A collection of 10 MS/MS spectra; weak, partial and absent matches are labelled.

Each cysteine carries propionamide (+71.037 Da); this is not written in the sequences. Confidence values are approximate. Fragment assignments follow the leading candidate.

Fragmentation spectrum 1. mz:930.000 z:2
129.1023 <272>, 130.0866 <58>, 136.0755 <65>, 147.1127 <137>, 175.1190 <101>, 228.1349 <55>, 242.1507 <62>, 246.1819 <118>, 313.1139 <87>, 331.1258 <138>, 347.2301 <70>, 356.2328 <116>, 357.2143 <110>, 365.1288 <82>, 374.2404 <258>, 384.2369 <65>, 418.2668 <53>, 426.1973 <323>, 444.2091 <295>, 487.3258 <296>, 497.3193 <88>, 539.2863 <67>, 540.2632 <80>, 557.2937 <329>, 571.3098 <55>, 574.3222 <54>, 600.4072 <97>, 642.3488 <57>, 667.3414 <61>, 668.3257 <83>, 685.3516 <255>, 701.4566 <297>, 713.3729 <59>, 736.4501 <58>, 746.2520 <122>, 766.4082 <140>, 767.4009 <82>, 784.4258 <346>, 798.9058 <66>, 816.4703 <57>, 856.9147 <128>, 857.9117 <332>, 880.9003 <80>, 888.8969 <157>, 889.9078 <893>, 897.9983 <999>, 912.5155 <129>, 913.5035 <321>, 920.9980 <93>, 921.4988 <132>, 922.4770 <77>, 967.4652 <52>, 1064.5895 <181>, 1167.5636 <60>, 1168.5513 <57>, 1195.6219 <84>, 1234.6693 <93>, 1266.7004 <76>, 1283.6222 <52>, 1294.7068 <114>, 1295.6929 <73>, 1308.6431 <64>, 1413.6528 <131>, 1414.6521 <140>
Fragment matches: y1 +K 147.1127; y2 +V 246.1819; y3 +T 347.2301; y4 +A 418.2668; y9 967.4652; b2 +LN 228.1349; b3 +R 384.2369; b4 +L 497.3193; b7 +PAA 736.4501; b11 1064.5895; b12 +M 1195.6219; b13 +V 1294.7068; y1-H2O 129.1023; y1-NH3 130.0866; b16-NH3++ 798.9058; a13 1266.7004; precursor-CH4SO++ 897.9983; precursor-H2O++ 920.9980; precursor-H2O++ 13C 921.4988
Best hit: LNRLPAAGVGDMVM[+15.9949]ATVK
Match probability: 90%
Also possible: n/a

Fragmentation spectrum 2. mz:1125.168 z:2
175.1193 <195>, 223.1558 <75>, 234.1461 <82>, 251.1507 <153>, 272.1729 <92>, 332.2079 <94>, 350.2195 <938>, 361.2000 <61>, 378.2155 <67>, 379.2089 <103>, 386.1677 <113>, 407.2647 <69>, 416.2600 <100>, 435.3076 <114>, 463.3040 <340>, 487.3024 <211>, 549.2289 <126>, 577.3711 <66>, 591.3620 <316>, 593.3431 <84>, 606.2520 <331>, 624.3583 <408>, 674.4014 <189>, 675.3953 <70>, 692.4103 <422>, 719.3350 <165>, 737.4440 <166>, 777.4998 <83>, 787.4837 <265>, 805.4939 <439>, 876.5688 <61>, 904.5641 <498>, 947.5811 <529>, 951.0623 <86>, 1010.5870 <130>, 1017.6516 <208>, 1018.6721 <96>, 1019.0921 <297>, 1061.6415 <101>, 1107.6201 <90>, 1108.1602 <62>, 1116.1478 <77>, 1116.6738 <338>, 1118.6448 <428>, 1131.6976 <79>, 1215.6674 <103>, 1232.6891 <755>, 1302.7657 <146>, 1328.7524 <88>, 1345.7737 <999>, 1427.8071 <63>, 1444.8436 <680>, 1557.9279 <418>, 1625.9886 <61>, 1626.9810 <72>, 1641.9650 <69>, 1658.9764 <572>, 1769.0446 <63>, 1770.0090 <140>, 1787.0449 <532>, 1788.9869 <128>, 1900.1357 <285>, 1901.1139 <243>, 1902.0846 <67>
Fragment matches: y1 +R 175.1193; y3 +QL 416.2600; y4 +A 487.3024; y5 +H 624.3583; y6 +L 737.4440; y8 +PL 947.5811; y10 +GN 1118.6448; y11 +N 1232.6891; y12 +L 1345.7737; y13 +V 1444.8436; y14 +L 1557.9279; y15 +T 1658.9764; y16 +Q 1787.0449; y18++ +HL 1019.0921; b3 +LVH 350.2195; b4 +L 463.3040; b5 +Q 591.3620; b6 +T 692.4103; b7 +L 805.4939; b8 +V 904.5641; b9 +L 1017.6516; b10 +N 1131.6976; b12 +GN 1302.7657; b15 +PLL 1625.9886; y11-NH3 1215.6674; y12-NH3 1328.7524; y13-NH3 1427.8071; y16-NH3 1770.0090; y18-NH3++ 1010.5870; b3-H2O 332.2079; b6-H2O 674.4014; b7-H2O 787.4837; a4 435.3076; a7 777.4998; a8 876.5688; int(HL-CO) 223.1558; int(HL) 251.1507; int(HLQ) 379.2089; b15 13C 1626.9810
Best hit: LVHLQTLVLNGNPLLHAQLR
Match probability: 99%
Also possible: n/a

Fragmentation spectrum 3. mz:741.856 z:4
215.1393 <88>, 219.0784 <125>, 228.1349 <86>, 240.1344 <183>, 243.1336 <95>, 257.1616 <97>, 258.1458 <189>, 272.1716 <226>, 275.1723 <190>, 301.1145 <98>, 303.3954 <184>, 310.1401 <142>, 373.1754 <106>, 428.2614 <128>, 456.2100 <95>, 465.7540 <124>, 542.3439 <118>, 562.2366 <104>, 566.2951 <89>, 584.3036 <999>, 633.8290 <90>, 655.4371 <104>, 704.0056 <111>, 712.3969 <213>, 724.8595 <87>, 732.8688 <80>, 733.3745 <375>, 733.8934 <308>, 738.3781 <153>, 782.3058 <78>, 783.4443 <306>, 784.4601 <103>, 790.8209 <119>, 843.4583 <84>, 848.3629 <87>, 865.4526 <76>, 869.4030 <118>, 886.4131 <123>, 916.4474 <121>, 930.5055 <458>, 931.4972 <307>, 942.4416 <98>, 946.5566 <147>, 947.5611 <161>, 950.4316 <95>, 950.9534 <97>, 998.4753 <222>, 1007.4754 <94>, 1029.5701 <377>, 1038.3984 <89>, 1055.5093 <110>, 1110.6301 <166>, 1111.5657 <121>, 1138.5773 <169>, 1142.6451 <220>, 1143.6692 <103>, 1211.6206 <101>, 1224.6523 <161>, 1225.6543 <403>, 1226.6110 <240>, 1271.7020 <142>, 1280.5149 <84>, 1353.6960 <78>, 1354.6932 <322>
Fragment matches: y2 +QK 275.1723; y5 +PPD 584.3036; y6 +K 712.3969; y7 +A 783.4443; y8 +F 930.5055; y8++ 465.7540; y9 +V 1029.5701; y10 +I 1142.6451; y11 +E 1271.7020; b2 +AM[+15.9949] 219.0784; b9 1038.3984; b11 +LE 1280.5149; b14++ +GEN 790.8209; y2-H2O 257.1616; y2-NH3 258.1458; y3-NH3 373.1754; y5-H2O 566.2951; b14-NH3++ 782.3058; int(GEN) 301.1145; int(PPD) 310.1401
Best hit: AM[+15.9949]EEM[+15.9949]NGKDLEGENIEIVFAKPPDQK
Match probability: 90%
Also possible: n/a

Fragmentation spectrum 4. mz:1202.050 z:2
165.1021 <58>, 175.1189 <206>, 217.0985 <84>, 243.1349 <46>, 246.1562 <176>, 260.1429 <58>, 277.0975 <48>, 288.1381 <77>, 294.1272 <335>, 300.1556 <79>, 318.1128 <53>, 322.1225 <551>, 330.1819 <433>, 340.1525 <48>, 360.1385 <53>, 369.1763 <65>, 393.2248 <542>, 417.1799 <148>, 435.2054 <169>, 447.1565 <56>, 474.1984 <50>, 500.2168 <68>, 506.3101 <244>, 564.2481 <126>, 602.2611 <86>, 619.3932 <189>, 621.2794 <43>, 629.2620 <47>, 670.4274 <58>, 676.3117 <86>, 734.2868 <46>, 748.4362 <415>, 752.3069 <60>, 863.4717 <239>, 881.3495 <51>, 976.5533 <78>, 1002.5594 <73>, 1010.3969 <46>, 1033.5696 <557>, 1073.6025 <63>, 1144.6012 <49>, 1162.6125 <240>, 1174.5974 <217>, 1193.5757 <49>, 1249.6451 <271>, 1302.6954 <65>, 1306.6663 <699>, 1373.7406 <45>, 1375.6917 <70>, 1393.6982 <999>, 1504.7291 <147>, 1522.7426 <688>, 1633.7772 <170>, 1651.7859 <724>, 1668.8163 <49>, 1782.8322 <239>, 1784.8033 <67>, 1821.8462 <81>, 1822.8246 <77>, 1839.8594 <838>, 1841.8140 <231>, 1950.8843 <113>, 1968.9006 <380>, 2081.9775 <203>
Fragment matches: y1 +R 175.1189; y2 +A 246.1562; y3 +F 393.2248; y4 +I 506.3101; y5 +L 619.3932; y6 +E 748.4362; y7 +D 863.4717; y8 +L 976.5533; y9 +G 1033.5696; y10 +E 1162.6125; y11 +S 1249.6451; y12 +G 1306.6663; y13 +S 1393.6982; y14 +E 1522.7426; y15 +E 1651.7859; y16 +M 1782.8322; y17 +G 1839.8594; y18 +E 1968.9006; y19 +L 2081.9775; b2 +FC 322.1225; b3 +L 435.2054; b4 +E 564.2481; b6 +GM 752.3069; b7 +E 881.3495; b8 +E 1010.3969; y10-H2O 1144.6012; y13-H2O 1375.6917; y14-H2O 1504.7291; y15-H2O 1633.7772; y17-H2O 1821.8462; y17-NH3 1822.8246; y18-H2O 1950.8843; a2 294.1272; int(LE) 243.1349; int(CL-CO) 260.1429; int(CL) 288.1381; int(LEG) 300.1556; int(EGM) 318.1128; int(CLE) 417.1799; int(EGME) 447.1565
Best hit: FCLEGMEESGSEGLDELIFAR
Match probability: 99%
Also possible: n/a

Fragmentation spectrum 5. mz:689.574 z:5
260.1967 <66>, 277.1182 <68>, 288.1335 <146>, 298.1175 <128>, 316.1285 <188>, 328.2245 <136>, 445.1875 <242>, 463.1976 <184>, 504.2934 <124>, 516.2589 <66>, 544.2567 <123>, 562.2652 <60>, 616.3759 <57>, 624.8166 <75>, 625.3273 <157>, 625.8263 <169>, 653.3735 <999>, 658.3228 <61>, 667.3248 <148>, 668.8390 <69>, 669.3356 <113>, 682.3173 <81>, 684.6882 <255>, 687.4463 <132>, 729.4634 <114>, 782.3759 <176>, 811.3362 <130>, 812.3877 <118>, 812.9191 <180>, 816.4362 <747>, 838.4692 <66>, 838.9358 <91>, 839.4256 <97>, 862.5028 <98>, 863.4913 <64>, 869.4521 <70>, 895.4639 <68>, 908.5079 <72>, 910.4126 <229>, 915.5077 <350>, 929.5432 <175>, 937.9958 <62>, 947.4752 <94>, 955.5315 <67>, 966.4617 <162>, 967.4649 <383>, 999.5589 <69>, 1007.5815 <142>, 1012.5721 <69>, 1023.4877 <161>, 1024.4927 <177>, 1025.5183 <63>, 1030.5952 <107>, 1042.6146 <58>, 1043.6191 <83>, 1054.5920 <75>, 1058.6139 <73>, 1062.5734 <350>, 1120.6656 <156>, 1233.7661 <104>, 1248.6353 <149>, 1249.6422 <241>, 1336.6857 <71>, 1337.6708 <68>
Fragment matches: y8 862.5028; y10 +PV 1058.6139; y16++ 838.4692; y19++ +PPQ 999.5589; b8 625.3273; y21-H2O++ 1054.5920
Best hit: AAAAPAATTATPPPEGAPPQPGVHNLPVPTLFGTVK
Match probability: 60%
Also possible: n/a

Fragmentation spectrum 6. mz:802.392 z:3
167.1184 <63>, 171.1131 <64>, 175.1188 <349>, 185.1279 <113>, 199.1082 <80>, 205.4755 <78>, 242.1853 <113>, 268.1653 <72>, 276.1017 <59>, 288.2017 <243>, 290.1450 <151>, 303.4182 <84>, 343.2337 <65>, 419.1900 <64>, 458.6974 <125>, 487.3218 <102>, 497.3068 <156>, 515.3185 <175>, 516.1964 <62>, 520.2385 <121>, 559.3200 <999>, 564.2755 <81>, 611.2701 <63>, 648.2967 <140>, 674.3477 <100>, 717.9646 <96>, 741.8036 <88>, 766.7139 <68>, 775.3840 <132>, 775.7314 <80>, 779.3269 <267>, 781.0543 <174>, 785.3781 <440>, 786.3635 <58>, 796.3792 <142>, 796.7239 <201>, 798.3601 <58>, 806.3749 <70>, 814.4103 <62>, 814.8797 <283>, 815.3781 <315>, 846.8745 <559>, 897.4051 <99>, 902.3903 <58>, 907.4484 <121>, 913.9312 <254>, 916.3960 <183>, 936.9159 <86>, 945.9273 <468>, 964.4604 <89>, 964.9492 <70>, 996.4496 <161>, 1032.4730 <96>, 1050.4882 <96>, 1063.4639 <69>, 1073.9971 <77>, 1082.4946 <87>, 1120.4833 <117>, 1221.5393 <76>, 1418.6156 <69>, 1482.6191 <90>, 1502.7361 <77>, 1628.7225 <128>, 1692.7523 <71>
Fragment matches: y1 +R 175.1188; y2 +D 290.1450; y3 +E 419.1900; y4 +T 520.2385; y5 +Q 648.2967; y6 +M 779.3269; y7 +H 916.3960; y7++ 458.6974; y8 +F 1063.4639; y9 +G 1120.4833; y10 +T 1221.5393; y10++ 611.2701; y13 +GGM[+15.9949] 1482.6191; y13++ 741.8036; y14++ +L 798.3601; y15 +P 1692.7523; y15++ 846.8745; y16++ +T 897.4051; y17++ +P 945.9273; y18++ +T 996.4496; y20++ +TA 1082.4946; b2 +KL 242.1853; b3 +T 343.2337; b5 +AT 515.3185; y13-CH4SO 1418.6156; y15-CH4SO++ 814.8797; y17-CH4SO++ 913.9312; y17-H2O++ 936.9159; y20-CH4SO++ 1050.4882; y20-NH3++ 1073.9971; b5-H2O 497.3068; a5 487.3218; precursor-CH4SO+++ 781.0543; precursor-H2O+++ 796.3792; precursor-NH3+++ 796.7239; int(LG) 171.1131; int(TP) 199.1082; int(PLG) 268.1653; y15-CH4SO++ 13C 815.3781
Best hit: KLTATPTPLGGM[+15.9949]TGFHMQTEDR
Match probability: 99%
Also possible: n/a

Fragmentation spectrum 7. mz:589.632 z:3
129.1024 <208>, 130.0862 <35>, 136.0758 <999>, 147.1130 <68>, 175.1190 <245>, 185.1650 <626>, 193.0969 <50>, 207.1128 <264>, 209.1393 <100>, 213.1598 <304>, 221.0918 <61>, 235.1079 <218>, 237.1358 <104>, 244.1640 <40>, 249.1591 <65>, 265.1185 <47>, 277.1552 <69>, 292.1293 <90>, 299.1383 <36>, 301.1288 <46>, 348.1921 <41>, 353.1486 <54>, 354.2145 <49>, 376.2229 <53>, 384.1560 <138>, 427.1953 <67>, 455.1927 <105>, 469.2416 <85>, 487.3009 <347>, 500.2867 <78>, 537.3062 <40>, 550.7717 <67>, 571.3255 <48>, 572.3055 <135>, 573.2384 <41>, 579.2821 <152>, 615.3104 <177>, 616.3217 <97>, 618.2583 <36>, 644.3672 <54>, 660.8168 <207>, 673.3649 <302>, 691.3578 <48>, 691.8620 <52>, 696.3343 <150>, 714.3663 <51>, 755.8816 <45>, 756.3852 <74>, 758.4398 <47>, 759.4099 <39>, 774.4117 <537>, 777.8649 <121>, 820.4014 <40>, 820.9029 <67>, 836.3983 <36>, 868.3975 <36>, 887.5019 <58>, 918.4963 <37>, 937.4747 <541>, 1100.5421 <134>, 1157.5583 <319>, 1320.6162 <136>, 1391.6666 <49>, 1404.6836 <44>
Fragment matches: y1 +R 175.1190; y4 +PSK 487.3009; y6 +GE 673.3649; y7 +T 774.4117; y8 +Y 937.4747; y8++ 469.2416; y9 +Y 1100.5421; y9++ 550.7717; y10 +G 1157.5583; y10++ 579.2821; y11 +Y 1320.6162; y11++ 660.8168; y12 +A 1391.6666; y12++ 696.3343; y13++ +Y 777.8649; b2 +VL 213.1598; b3 +Y 376.2229; a2 185.1650; int(YG-CO) 193.0969; int(YA-CO) 207.1128; int(YG) 221.0918; int(YA) 235.1079; int(LY-CO) 249.1591; int(YT) 265.1185; int(LY) 277.1552; int(AYG) 292.1293; int(LYA) 348.1921; int(YGY) 384.1560; int(YAYG) 455.1927; imm. Y 136.0758
Best hit: VLYAYGYYTGEPSKR
Match probability: 99%
Also possible: n/a

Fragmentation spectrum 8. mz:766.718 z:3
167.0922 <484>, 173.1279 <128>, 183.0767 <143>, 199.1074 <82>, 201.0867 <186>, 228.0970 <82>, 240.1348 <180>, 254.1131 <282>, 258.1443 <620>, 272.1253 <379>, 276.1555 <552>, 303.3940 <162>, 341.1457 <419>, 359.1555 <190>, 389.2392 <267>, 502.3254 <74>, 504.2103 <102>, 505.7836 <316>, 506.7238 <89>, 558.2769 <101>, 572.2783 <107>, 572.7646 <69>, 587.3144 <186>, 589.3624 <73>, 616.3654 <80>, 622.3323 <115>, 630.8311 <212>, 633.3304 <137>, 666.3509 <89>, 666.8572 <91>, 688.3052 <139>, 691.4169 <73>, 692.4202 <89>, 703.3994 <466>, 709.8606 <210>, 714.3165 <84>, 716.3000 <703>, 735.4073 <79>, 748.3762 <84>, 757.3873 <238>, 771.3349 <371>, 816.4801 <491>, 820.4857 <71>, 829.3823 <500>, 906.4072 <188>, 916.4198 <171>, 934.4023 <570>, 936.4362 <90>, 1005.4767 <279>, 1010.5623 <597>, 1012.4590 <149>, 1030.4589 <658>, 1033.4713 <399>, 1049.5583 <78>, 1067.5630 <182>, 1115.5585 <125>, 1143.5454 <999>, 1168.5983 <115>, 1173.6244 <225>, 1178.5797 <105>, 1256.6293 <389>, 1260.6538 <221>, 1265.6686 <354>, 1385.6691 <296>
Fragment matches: y2 +EK 276.1555; y3 +L 389.2392; y9 1067.5630; y11 +PT 1265.6686; y11++ 633.3304; b6 714.3165; b7 +G 771.3349; b8 +Y 934.4023; b9 +V 1033.4713; y2-H2O 258.1443; y9-H2O 1049.5583; a8 906.4072; a9 1005.4767
Best hit: RQNGEEGYVPTSYIDVTLEK
Match probability: 90%
Also possible: n/a

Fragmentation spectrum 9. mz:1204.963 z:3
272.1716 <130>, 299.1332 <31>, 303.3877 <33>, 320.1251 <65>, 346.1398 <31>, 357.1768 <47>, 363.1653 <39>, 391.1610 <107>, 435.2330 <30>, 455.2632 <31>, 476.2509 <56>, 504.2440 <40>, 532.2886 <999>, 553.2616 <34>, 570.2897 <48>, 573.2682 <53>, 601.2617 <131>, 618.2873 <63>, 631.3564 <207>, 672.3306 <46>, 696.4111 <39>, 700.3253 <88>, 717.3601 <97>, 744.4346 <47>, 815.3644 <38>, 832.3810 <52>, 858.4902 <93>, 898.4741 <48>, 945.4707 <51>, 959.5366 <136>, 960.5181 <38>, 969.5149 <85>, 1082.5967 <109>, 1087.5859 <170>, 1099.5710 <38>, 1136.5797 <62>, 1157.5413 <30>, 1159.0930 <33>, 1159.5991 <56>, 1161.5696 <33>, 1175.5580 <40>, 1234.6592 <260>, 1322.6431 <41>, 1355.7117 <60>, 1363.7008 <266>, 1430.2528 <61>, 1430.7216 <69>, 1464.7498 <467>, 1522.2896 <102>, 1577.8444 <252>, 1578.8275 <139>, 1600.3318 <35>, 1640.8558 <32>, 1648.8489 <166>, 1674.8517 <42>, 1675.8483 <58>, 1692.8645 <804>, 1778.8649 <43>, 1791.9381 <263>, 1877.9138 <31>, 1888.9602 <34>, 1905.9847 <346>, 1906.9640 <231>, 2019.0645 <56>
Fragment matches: y6 696.4111; y8 +SD 898.4741; y10 +LA 1082.5967; y13 +SSV 1355.7117; y21++ 1159.0930; y28++ 1522.2896; y30++ +GV 1600.3318; y31++ +P 1648.8489; y31+++ 1099.5710; b6 570.2897; b10 969.5149; y9-H2O++ 476.2509; b3-H2O 299.1332; b6-NH3 553.2616; b17-NH3 1778.8649; b18-H2O 1906.9640; y21++ 13C 1159.5991
Best hit: STQPGVIASQVLDLRDDEFSVSSVLASDVIHATR
Match probability: 90%
Also possible: n/a

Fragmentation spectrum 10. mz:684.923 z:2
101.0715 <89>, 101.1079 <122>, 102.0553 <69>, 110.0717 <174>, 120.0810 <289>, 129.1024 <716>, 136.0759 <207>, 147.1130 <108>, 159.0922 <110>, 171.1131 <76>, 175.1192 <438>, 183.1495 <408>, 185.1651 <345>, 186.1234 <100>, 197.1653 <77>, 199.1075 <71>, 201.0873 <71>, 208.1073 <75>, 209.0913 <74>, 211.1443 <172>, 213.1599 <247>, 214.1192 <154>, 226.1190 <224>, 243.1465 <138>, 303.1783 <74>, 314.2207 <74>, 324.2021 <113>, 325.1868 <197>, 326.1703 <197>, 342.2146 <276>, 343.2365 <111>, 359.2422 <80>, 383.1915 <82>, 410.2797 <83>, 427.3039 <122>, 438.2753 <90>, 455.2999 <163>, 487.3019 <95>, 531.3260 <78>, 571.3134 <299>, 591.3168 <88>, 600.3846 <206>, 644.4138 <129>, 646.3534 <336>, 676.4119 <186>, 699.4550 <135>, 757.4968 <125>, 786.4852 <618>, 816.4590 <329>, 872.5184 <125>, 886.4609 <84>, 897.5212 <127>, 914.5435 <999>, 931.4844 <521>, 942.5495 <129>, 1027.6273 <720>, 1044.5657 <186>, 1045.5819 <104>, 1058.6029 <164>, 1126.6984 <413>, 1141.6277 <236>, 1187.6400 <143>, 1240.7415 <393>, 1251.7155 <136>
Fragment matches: y1 +R 175.1192; y3 +AI 359.2422; y4 +Q 487.3019; y5 +L 600.3846; y6 +V 699.4550; y7 +S 786.4852; y8 +Q 914.5435; y9 +I 1027.6273; y10 +V 1126.6984; y11 +N 1240.7415; b2 +KN 243.1465; b3 +V 342.2146; b4 +I 455.2999; y8-NH3 897.5212; b2-NH3 226.1190; b3-H2O 324.2021; b3-NH3 325.1868; b4-NH3 438.2753; a1 101.1079; a3 314.2207; a4 427.3039; precursor-NH3++ 676.4119; int(VI-CO) 185.1651; int(NV-CO) 186.1234; int(VI) 213.1599; int(NV) 214.1192; imm. Q 101.0715
Best hit: KNVIQSVLQAIR
Match probability: 99%
Also possible: n/a

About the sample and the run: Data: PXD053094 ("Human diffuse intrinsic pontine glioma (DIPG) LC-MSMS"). The sample comes from Homo sapiens. Recorded for this sample: material: anti-Flag immunoprecipitate from whole-cell lysate; extract: Flag affinity pull-down, SDS-PAGE gel bands. Digest: trypsin. Fragmentation was carried out by HCD, with Q Exactive HF as the instrument.